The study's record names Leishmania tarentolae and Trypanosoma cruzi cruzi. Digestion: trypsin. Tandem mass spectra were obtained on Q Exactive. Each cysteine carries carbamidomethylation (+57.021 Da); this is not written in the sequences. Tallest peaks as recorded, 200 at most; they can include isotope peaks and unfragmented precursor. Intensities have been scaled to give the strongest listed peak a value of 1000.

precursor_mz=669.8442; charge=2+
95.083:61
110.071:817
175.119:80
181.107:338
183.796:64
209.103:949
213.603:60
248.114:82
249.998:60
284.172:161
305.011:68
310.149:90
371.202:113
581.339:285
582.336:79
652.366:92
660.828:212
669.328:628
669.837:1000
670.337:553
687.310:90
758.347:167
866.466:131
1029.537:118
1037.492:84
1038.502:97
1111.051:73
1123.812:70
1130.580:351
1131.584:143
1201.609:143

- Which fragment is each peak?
  m/z 284.17: y_2
m/z 371.20: y_3
m/z 581.34: y_5
m/z 652.37: y_6
m/z 866.47: y_8
m/z 1029.54: y_9
m/z 1130.58: y_10
m/z 1201.61: y_11
m/z 209.10: b_2
m/z 310.15: b_3
m/z 687.31: b_6
m/z 758.35: b_7
m/z 1037.49: b_10-H2O
m/z 181.11: a_2
m/z 660.83: prec-H2O++
m/z 669.84: prec++
m/z 110.07: imm. H
m/z 582.34: y_5 13C
m/z 670.34: prec++ 13C
m/z 1038.50: b_10-H2O 13C
m/z 1131.58: y_10 13C

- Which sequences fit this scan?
  HATYDVAPLSHK (prob. 99%)

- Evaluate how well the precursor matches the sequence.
  theoretical_mz=669.8437; error=+0.8 ppm.

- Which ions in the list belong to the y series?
  y2, y3, y5, y6, y8, y9, y10 and y11.